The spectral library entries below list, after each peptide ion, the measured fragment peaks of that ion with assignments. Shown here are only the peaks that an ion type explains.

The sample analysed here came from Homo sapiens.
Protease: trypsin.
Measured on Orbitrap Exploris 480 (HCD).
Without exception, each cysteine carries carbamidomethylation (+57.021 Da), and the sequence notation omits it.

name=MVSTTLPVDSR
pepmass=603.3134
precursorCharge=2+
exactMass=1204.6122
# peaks
171.077(3) [internal-ST-18]
175.119(9) [y1]
187.109(3) [internal-VS]
189.087(2) [internal-ST]
197.129(2) [internal-PV]
203.122(93) [a2]
215.140(2) [internal-TL]
231.117(29) [b2]
262.152(34) [y2]
272.125(8) [internal-STT-18]
287.154(4) [y5^2+]
290.135(2) [internal-STT]
300.138(2) [b3-18]
312.156(2) [internal-PVD]
318.149(6) [b3]
385.210(5) [y7-18^2+]
401.186(3) [b4-18]
556.275(4) [y5-17]
573.300(64) [y5]
594.806(3) [prec-17^2+]
686.385(21) [y6]
787.432(25) [y7]
888.481(18) [y8]
957.500(4) [y9-18]
958.491(3) [y9-17]
975.513(100) [y9]
1074.584(7) [y10]
Assignment confidence: 99%

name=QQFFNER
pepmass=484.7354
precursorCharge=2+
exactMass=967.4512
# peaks
101.071(13) [a1]
102.055(6) [imm(E)]
112.087(11) [imm(R-17)]
120.081(100) [imm(F)]
175.119(28) [y1]
239.115(19) [b2-18]
240.098(27) [b2-17]
257.125(4) [b2]
304.162(10) [y2]
387.166(7) [b3-17]
401.180(8) [y3-17]
418.205(37) [y3]
475.728(57) [prec-18^2+]
548.246(5) [y4-17]
565.274(50) [y4]
695.314(4) [y5-17]
712.342(81) [y5]
823.376(7) [y6-17]
840.401(8) [y6]
Assignment confidence: 99%

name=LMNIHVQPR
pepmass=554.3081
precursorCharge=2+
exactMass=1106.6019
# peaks
175.120(30) [y1]
200.140(16) [internal-NI-28]
217.138(47) [a2]
226.119(16) [internal-QP]
228.136(7) [internal-NI]
245.132(23) [b2]
246.093(10) [internal-MN]
272.172(21) [y2]
318.683(28) [y5^2+]
359.175(42) [b3]
375.227(9) [y6^2+]
400.232(25) [y3]
432.247(26) [y7^2+]
497.768(33) [y8^2+]
499.300(45) [y4]
636.359(100) [y5]
749.445(26) [y6]
836.440(8) [b7]
863.487(66) [y7]
994.525(10) [y8]
Assignment confidence: 99%